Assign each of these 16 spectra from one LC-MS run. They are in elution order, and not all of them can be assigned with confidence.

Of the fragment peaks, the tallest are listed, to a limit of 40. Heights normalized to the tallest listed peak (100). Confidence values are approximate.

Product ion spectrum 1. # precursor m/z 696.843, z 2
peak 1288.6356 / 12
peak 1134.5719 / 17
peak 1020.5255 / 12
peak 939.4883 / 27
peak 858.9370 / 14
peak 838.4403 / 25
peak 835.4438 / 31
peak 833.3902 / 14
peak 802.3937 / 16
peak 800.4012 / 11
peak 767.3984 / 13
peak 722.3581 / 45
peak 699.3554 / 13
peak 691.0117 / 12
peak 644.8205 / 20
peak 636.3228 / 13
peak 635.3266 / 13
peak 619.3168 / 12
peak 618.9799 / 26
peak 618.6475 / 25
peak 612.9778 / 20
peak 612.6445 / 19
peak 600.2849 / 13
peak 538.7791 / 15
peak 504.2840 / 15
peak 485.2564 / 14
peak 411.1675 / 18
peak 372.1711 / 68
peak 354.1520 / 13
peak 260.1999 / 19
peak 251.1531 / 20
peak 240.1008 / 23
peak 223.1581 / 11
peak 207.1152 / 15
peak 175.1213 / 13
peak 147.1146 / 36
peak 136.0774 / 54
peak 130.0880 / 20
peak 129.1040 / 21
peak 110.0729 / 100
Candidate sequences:
#1 EQNGQLSMTLDR picked at isotope +1	99%
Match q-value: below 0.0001; Taxon: Leuconostoc gelidum
Peaks accounted for: [(722.3581, "y6"), (835.4438, "y7"), (240.1008, "b2-18"), (411.1675, "b4-18"), (1134.5719, "y10"), (504.2840, "y4"), (175.1213, "y1"), (635.3266, "y5"), (1020.5255, "y9")]

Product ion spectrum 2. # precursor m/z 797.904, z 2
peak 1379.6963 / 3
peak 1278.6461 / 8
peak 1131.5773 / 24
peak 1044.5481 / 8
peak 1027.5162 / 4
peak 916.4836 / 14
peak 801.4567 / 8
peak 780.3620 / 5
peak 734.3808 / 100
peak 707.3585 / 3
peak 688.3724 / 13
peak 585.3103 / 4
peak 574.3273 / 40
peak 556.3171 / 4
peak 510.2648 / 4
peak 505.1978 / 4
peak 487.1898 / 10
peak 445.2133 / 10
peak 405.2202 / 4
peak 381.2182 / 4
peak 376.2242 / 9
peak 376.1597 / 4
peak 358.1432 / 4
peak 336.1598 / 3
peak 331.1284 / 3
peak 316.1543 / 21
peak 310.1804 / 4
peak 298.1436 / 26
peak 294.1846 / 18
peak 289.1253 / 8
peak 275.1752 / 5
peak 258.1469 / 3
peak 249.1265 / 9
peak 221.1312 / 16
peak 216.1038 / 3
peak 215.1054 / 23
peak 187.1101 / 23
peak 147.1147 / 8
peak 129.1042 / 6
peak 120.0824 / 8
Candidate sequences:
#1 DVTFSQDLNPTTQK picked at isotope +1	99%
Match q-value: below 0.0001; Taxon: Leuconostoc gelidum
Peaks accounted for: [(574.3273, "y5"), (298.1436, "b3-18"), (1131.5773, "y10"), (215.1054, "b2"), (187.1101, "a2"), (316.1543, "b3"), (221.1312, "internal-TF-28"), (916.4836, "y8"), (688.3724, "y6"), (445.2133, "b4-18"), (249.1265, "internal-TF"), (376.2242, "y3"), (120.0824, "immonium F"), (147.1147, "y1"), (1044.5481, "y9"), (801.4567, "y7"), (1278.6461, "y11"), (129.1042, "y1-18"), (275.1752, "y2"), (1027.5162, "y9-17"), (556.3171, "y5-18"), (258.1469, "y2-17"), (336.1598, "internal-TFS"), (1379.6963, "y12"), (331.1284, "internal-SQD")]

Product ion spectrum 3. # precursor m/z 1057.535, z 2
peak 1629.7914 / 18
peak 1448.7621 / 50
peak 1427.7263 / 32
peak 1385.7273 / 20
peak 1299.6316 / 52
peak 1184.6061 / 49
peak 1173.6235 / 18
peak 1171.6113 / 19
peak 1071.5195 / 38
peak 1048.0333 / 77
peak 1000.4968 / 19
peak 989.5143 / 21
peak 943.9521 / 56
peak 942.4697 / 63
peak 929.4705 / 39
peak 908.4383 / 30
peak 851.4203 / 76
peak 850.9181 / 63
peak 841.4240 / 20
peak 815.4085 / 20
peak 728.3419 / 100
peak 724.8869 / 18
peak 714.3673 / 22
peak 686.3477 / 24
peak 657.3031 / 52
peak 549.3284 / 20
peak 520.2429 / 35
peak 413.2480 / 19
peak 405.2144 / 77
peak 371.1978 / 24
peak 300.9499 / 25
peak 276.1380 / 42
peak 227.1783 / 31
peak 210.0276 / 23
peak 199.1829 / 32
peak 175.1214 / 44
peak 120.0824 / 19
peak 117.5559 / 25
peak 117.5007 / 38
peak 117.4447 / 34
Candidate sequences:
#1 ILADASDKDLETIAHDTER picked at isotope +1	99%
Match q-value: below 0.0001
Peaks accounted for: [(728.3419, "y6"), (405.2144, "y3"), (1048.0333, "parent-18^2"), (851.4203, "y15^2 M+1"), (850.9181, "y15^2"), (942.4697, "y8"), (943.9521, "y17^2"), (1299.6316, "y11"), (657.3031, "y5"), (1184.6061, "y10"), (175.1214, "y1"), (929.4705, "b9"), (1071.5195, "y9"), (520.2429, "y4"), (199.1829, "a2"), (1427.7263, "y12"), (227.1783, "b2"), (908.4383, "y16^2"), (686.3477, "b7"), (371.1978, "internal-LADA"), (714.3673, "y12^2"), (841.4240, "y7"), (1385.7273, "b13"), (1000.4968, "y18^2"), (413.2480, "b4"), (1629.7914, "y14")]

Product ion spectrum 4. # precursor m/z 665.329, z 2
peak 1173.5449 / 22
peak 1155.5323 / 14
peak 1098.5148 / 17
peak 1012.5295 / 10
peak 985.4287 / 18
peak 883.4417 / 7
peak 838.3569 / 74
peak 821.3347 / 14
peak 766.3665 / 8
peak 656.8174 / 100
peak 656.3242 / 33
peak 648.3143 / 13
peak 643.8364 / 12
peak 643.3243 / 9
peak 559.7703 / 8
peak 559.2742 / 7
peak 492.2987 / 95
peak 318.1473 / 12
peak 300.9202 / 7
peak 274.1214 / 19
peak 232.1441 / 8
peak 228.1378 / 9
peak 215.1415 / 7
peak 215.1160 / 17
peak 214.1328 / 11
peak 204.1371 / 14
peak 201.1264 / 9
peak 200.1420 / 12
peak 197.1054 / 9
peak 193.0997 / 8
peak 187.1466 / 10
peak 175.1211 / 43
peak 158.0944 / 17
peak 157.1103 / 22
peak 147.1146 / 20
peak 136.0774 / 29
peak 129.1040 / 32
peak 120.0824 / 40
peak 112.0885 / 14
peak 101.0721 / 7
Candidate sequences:
#1 RGW[Oxidation]SGYDFLGR	70%
Peaks accounted for: [(656.8174, "parent-17^2"), (492.2987, "y4"), (838.3569, "b7"), (175.1211, "y1"), (120.0824, "immonium F"), (656.3242, "parent-18^2"), (136.0774, "immonium Y"), (1173.5449, "y10"), (157.1103, "y1-18"), (985.4287, "b8"), (215.1160, "y2-17"), (158.0944, "y1-17"), (1098.5148, "b9"), (112.0885, "immonium R-17"), (1155.5323, "b10"), (821.3347, "b7-17"), (214.1328, "b2"), (197.1054, "b2-17"), (232.1441, "y2")]

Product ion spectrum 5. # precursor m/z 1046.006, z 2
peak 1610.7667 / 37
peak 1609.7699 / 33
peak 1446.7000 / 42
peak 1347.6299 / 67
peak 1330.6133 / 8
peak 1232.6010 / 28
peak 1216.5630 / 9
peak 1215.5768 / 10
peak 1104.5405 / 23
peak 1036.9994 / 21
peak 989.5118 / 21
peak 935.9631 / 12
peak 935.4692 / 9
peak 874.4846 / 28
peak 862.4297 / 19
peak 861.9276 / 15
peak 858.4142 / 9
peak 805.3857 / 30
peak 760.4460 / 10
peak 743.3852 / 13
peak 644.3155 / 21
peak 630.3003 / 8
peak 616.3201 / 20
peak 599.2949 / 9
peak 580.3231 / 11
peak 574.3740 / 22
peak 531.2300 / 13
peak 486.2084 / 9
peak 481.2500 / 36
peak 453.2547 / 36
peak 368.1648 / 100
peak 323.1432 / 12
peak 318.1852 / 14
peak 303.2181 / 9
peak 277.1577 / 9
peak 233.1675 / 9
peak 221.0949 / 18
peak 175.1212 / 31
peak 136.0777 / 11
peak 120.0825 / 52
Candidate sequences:
#1 YGFIYVDQDDNGEGTLKR picked at isotope +1	99%
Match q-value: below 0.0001
Peaks accounted for: [(368.1648, "b3"), (1347.6299, "y12"), (120.0825, "immonium F"), (1446.7000, "y13"), (1610.7667, "y14 M+1"), (481.2500, "b4"), (453.2547, "a4"), (1609.7699, "y14"), (175.1212, "y1"), (805.3857, "y14^2"), (1232.6010, "y11"), (874.4846, "y8"), (1104.5405, "y10"), (574.3740, "y5"), (989.5118, "y9"), (644.3155, "b5"), (1036.9994, "parent-17^2"), (616.3201, "a5"), (862.4297, "y15^2 M+1"), (221.0949, "b2"), (861.9276, "y15^2"), (318.1852, "internal-GFI"), (743.3852, "b6"), (935.9631, "y16^2 M+1"), (136.0777, "immonium Y"), (1215.5768, "y11-17"), (760.4460, "y7"), (935.4692, "y16^2"), (277.1577, "internal-IY"), (858.4142, "b7"), (303.2181, "y2"), (1330.6133, "y12-17")]

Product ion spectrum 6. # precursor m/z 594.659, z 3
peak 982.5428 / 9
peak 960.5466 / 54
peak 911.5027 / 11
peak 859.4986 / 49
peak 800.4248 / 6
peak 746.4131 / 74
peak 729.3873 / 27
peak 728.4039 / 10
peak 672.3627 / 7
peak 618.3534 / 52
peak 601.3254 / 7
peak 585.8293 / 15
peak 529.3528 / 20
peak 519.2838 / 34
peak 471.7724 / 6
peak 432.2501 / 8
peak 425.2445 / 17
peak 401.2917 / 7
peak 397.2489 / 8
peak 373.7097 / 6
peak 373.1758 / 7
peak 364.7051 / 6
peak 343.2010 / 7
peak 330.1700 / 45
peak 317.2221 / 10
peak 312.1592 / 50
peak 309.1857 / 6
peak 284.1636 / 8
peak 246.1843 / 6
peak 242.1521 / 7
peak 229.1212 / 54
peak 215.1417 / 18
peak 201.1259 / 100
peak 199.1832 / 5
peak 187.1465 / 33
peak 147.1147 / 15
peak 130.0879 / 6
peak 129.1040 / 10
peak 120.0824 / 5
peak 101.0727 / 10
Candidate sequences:
#1 KTLEEAQAGDN[Ammonia-loss]IGALLR	35%
Peaks accounted for: [(529.3528, "y5"), (911.5027, "y9"), (101.0727, "immonium Q"), (982.5428, "y10"), (401.2917, "y3"), (672.3627, "b6"), (601.3254, "b5"), (800.4248, "b7")]

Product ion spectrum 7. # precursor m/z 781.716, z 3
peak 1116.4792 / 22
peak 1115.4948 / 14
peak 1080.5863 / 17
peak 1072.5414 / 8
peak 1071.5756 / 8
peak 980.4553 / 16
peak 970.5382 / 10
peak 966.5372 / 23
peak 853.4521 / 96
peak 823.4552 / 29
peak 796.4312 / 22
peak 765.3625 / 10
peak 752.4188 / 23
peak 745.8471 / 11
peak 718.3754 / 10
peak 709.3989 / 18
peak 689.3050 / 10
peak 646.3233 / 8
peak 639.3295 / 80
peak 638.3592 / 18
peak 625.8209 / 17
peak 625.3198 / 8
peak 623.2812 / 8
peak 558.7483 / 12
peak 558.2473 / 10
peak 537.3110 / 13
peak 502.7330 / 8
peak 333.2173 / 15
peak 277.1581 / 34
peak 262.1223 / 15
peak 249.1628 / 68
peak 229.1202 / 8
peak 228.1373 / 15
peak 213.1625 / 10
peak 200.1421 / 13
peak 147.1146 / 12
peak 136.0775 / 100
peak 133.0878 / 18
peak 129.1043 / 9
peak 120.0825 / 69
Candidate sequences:
#1 YLADGHESNQFNLGSATGFSVK picked at isotope +1	85%
#2 YLADGHESN[Deamidated]QFNLGSATGFSVK	10%
The extra dalton could be deamidation or an isotope peak.
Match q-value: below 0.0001
Peaks accounted for (best match): [(136.0775, "immonium Y"), (853.4521, "y9"), (120.0825, "immonium F"), (249.1628, "a2"), (277.1581, "b2"), (966.5372, "y10"), (796.4312, "y8"), (638.3592, "y6"), (709.3989, "y7"), (1080.5863, "y11"), (333.2173, "y3"), (228.1373, "internal-NL"), (262.1223, "internal-FN"), (1115.4948, "b10"), (537.3110, "y5"), (200.1421, "internal-NL-28"), (147.1146, "y1"), (558.7483, "b10^2 M+1"), (558.2473, "b10^2"), (129.1043, "y1-18")]

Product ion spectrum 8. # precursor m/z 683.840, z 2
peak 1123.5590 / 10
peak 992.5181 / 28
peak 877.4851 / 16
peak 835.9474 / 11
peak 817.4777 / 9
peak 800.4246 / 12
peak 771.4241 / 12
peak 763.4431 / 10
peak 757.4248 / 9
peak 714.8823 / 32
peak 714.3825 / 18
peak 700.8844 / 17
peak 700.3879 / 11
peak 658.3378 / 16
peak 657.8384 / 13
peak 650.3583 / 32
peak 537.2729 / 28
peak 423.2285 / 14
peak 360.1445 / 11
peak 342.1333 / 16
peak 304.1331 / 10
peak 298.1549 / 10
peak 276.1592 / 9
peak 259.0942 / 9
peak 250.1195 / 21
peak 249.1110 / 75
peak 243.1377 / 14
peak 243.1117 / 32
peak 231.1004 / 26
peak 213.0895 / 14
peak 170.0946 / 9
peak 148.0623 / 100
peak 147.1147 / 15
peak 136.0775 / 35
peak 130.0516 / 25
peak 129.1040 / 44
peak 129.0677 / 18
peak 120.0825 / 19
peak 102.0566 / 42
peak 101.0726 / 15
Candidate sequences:
#1 GANMDNILNFEK picked at isotope +1	99%
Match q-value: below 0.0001; Taxon: Leuconostoc gelidum
Peaks accounted for: [(129.1040, "y1-18"), (102.0566, "immonium E"), (650.3583, "y5"), (243.1117, "b3"), (537.2729, "y4"), (992.5181, "y8"), (120.0825, "immonium F"), (129.0677, "b2"), (877.4851, "y7"), (147.1147, "y1"), (101.0726, "a2"), (423.2285, "y3"), (763.4431, "y6"), (1123.5590, "y9"), (276.1592, "y2")]

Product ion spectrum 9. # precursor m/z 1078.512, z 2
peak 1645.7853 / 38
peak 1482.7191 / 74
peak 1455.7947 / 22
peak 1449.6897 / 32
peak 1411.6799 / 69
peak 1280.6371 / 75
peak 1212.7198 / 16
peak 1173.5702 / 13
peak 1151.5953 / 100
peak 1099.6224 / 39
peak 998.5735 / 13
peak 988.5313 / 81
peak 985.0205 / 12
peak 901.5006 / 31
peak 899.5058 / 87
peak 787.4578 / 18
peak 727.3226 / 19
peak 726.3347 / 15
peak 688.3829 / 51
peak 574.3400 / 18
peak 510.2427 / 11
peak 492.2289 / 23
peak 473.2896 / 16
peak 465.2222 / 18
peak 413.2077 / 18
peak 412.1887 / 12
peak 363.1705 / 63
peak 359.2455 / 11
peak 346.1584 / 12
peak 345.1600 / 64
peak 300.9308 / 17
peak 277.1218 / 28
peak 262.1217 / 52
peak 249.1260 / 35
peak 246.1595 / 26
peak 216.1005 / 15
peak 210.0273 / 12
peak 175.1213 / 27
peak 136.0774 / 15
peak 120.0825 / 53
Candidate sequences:
#1 FNTFYAMEYSNVNTNIAR picked at isotope +1	99%
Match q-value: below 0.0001
Peaks accounted for: [(1151.5953, "y10"), (988.5313, "y9"), (1280.6371, "y11"), (1482.7191, "y13"), (1411.6799, "y12"), (345.1600, "b3-18"), (363.1705, "b3"), (120.0825, "immonium F"), (262.1217, "b2"), (688.3829, "y6"), (1645.7853, "y14"), (249.1260, "internal-TF"), (901.5006, "y8"), (175.1213, "y1"), (246.1595, "y2"), (492.2289, "b4-18"), (727.3226, "b6-17"), (787.4578, "y7"), (574.3400, "y5"), (473.2896, "y4"), (726.3347, "b6-18"), (136.0774, "immonium Y"), (216.1005, "internal-NT"), (510.2427, "b4"), (359.2455, "y3")]

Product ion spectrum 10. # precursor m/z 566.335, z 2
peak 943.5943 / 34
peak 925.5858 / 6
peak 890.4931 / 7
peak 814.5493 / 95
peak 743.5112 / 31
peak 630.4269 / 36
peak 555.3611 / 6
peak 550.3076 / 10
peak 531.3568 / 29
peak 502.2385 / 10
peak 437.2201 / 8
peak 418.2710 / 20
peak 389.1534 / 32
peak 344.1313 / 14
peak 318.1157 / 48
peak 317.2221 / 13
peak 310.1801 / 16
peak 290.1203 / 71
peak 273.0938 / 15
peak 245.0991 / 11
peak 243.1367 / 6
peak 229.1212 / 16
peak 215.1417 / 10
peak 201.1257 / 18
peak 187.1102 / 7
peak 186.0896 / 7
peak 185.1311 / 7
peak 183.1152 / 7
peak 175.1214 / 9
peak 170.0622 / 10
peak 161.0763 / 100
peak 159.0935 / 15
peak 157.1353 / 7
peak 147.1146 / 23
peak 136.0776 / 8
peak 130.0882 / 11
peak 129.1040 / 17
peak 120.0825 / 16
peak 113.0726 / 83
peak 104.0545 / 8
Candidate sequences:
#1 [Carbamidomethyl]-MEALVLTGIK	80%
#2 M[Carbamidomethyl]EALVLTGIK	10%
Same sequence; the site is what is uncertain.
Taxon: Leuconostoc gelidum
Peaks accounted for (best match): [(161.0763, "a1"), (814.5493, "y8"), (290.1203, "a2"), (318.1157, "b2"), (630.4269, "y6"), (943.5943, "y9"), (389.1534, "b3"), (743.5112, "y7"), (531.3568, "y5"), (147.1146, "y1"), (418.2710, "y4"), (129.1040, "y1-18"), (317.2221, "y3"), (130.0882, "y1-17"), (215.1417, "internal-LT"), (502.2385, "b4"), (104.0545, "immonium M"), (185.1311, "internal-AL"), (157.1353, "internal-AL-28"), (925.5858, "y9-18")]

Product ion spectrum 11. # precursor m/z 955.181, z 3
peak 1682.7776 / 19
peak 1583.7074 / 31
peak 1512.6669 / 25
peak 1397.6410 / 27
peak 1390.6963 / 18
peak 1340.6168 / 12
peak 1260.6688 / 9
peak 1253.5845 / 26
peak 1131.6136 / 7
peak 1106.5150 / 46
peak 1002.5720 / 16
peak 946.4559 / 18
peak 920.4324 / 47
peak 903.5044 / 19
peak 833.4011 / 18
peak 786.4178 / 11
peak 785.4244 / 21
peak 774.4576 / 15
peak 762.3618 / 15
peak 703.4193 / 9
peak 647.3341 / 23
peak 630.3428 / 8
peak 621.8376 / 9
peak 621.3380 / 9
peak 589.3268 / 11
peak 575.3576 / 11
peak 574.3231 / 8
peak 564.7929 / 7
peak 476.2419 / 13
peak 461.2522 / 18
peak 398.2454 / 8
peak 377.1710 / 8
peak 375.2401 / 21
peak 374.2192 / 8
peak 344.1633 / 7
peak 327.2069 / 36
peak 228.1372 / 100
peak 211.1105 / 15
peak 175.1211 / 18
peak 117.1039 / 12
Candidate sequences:
#1 EAQTNKIPYTLVLGDSEVEAQTVTVR picked at isotope +2	85%
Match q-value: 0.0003; Taxon: Leuconostoc gelidum
Peaks accounted for: [(375.2401, "y3"), (785.4244, "b7"), (903.5044, "y8"), (175.1211, "y1"), (1390.6963, "y13"), (1002.5720, "y9"), (774.4576, "y7"), (575.3576, "y5"), (703.4193, "y6"), (621.8376, "b11-18^2 M+1"), (621.3380, "b11-18^2"), (630.3428, "b11^2"), (344.1633, "internal-QTN"), (564.7929, "b10-18^2"), (1131.6136, "y10")]

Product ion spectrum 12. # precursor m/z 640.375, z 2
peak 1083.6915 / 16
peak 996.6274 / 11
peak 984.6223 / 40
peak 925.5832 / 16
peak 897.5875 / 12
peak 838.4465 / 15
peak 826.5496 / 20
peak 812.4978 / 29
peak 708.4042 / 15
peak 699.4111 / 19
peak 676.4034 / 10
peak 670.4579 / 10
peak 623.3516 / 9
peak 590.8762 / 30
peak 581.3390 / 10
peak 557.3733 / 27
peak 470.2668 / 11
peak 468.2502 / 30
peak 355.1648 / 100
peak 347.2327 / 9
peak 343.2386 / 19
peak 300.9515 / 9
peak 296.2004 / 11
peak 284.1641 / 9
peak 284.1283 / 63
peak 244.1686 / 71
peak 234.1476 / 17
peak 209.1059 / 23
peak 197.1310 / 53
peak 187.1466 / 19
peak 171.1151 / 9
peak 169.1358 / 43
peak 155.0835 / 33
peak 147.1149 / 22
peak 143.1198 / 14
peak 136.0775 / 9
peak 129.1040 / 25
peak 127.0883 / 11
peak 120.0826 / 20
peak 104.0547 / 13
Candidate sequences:
#1 [Delta:H(2)C(2)]-AGEALLQEVVPK	85%
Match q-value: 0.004
Peaks accounted for: [(355.1648, "b4"), (244.1686, "y2"), (284.1283, "b3"), (197.1310, "internal-VP"), (169.1358, "internal-VP-28"), (155.0835, "b2"), (468.2502, "b5"), (812.4978, "y7"), (129.1040, "y1-18"), (147.1149, "y1"), (699.4111, "y6"), (343.2386, "y3"), (925.5832, "y8"), (838.4465, "b8"), (127.0883, "a2"), (470.2668, "internal-LQEV"), (996.6274, "y9"), (296.2004, "internal-VVP"), (581.3390, "b6")]

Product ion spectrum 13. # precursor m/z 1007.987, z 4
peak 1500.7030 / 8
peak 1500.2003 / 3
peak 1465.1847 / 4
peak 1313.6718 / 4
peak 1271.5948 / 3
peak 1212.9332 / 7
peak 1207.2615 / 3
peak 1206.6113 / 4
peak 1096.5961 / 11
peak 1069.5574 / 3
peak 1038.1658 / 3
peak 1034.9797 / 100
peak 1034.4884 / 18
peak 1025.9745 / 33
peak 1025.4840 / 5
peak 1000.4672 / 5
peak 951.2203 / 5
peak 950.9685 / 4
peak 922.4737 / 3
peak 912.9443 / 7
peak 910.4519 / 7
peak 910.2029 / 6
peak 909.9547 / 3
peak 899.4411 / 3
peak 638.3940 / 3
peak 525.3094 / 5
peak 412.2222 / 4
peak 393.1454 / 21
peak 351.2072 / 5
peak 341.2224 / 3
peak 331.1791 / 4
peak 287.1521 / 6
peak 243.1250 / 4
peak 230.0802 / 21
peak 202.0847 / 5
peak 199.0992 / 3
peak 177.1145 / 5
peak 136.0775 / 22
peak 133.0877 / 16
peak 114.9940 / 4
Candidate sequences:
#1 NDYPSLNLIATSTAFQQDHN[Deamidated]GYTHQDPGMLTHLAEK	50%
Peaks accounted for: [(136.0775, "immonium Y"), (230.0802, "b2"), (393.1454, "b3"), (1096.5961, "y10"), (1500.7030, "y27^2 M+1"), (910.4519, "y33^4 M+2"), (1212.9332, "y33^3"), (910.2029, "y33^4 M+1"), (1025.4840, "y18^2"), (525.3094, "internal-PSLNL"), (1000.4672, "y27^3"), (202.0847, "a2"), (412.2222, "internal-PSLN"), (1500.2003, "y27^2"), (638.3940, "internal-PSLNLI"), (341.2224, "internal-LNL"), (899.4411, "y16^2"), (909.9547, "y33^4"), (1038.1658, "y28^3")]

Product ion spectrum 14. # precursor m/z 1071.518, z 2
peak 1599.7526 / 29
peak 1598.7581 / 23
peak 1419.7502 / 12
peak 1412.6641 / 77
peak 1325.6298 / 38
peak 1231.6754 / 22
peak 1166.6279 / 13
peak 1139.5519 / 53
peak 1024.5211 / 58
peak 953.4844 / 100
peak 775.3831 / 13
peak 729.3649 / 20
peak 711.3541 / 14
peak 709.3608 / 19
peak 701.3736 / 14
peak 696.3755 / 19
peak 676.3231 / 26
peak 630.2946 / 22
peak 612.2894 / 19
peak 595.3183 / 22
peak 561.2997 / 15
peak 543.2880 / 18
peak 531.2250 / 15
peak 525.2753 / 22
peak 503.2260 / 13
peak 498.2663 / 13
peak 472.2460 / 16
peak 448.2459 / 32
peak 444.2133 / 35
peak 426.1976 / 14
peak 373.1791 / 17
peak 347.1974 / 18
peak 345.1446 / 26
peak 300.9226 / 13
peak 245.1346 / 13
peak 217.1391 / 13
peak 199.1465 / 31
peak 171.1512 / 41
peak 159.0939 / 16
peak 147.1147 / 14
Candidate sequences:
#1 VVGTDAWSWDAPFNFTAEK picked at isotope +1	99%
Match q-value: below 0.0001
Peaks accounted for: [(953.4844, "y8"), (1412.6641, "y12"), (1024.5211, "y9"), (1139.5519, "y10"), (171.1512, "a2"), (1325.6298, "y11"), (448.2459, "y4"), (199.1465, "b2"), (1599.7526, "y13 M+1"), (345.1446, "internal-GTDA"), (1598.7581, "y13"), (525.2753, "b6-18"), (595.3183, "y5"), (729.3649, "b7"), (709.3608, "y6"), (347.1974, "y3"), (543.2880, "b6"), (373.1791, "internal-VGTD"), (472.2460, "b5"), (159.0939, "immonium W"), (147.1147, "y1"), (711.3541, "b7-18"), (701.3736, "a7")]

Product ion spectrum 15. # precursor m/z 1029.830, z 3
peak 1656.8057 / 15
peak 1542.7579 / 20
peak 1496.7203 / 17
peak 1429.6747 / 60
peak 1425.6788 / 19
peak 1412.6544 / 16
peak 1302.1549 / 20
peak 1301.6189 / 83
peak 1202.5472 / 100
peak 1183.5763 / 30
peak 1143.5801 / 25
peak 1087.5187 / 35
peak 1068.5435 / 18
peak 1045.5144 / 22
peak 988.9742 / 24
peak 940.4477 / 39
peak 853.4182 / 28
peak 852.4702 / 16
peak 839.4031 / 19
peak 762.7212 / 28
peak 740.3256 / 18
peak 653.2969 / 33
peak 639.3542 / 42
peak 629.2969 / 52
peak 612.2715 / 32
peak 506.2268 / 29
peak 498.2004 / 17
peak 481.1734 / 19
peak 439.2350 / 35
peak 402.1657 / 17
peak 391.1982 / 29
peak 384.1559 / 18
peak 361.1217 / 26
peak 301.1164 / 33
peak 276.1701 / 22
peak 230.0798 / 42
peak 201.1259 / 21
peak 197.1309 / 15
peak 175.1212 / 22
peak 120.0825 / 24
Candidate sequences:
#1 DMNWDINQNFLVVANQDTDNVSLYTR picked at isotope +2	75%
#2 DMNWDIN[Deamidated]QNFLVVANQDTDNVSLYTR picked at isotope +1	5%
#3 DMNWDINQN[Deamidated]FLVVANQDTDNVSLYTR picked at isotope +1	5%
The extra dalton could be deamidation or an isotope peak.
Taxon: Leuconostoc gelidum
Peaks accounted for (best match): [(639.3542, "y5"), (439.2350, "y3"), (1183.5763, "y10"), (361.1217, "b3"), (120.0825, "immonium F"), (175.1212, "y1"), (276.1701, "y2"), (1425.6788, "y12"), (1068.5435, "y9"), (1496.7203, "y13"), (852.4702, "y7")]

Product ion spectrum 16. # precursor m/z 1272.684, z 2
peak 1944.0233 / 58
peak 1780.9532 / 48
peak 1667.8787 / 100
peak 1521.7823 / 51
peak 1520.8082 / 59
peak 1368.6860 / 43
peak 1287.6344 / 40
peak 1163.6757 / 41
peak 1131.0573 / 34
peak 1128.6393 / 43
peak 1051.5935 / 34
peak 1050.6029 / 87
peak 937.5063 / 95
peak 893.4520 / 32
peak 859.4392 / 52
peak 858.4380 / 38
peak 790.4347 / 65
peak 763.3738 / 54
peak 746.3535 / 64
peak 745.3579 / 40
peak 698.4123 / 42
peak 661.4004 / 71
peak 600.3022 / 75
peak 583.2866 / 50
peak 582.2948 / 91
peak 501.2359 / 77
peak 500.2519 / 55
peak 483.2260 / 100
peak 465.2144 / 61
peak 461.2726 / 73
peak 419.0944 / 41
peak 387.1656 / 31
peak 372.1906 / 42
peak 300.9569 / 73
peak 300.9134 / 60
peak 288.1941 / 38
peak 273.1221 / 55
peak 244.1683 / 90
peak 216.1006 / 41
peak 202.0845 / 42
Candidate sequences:
#1 EVNTGVYIFDNQLLFESLSQVK picked at isotope +1	90%
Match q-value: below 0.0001
Peaks accounted for: [(1667.8787, "y14"), (483.2260, "b5-18"), (937.5063, "y8"), (582.2948, "b6-18"), (1050.6029, "y9"), (501.2359, "b5"), (600.3022, "b6"), (461.2726, "y4"), (661.4004, "y6"), (790.4347, "y7"), (746.3535, "b7-17"), (1520.8082, "y13"), (1944.0233, "y16"), (273.1221, "internal-NTG"), (763.3738, "b7"), (859.4392, "b8-17"), (583.2866, "b6-17"), (1780.9532, "y15"), (372.1906, "internal-VNTG"), (216.1006, "internal-NT"), (1163.6757, "y10"), (745.3579, "b7-18"), (858.4380, "b8-18")]

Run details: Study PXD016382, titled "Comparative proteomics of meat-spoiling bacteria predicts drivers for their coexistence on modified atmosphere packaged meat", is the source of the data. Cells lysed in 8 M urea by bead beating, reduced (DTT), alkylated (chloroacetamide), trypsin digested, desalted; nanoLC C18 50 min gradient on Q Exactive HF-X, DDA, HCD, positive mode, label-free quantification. Experimental condition: material: bacterial cells; medium: meat simulation medium; time: exponential growth phase. Digestion: trypsin. MS instrument: Q Exactive HF-X | fragmentation: HCD.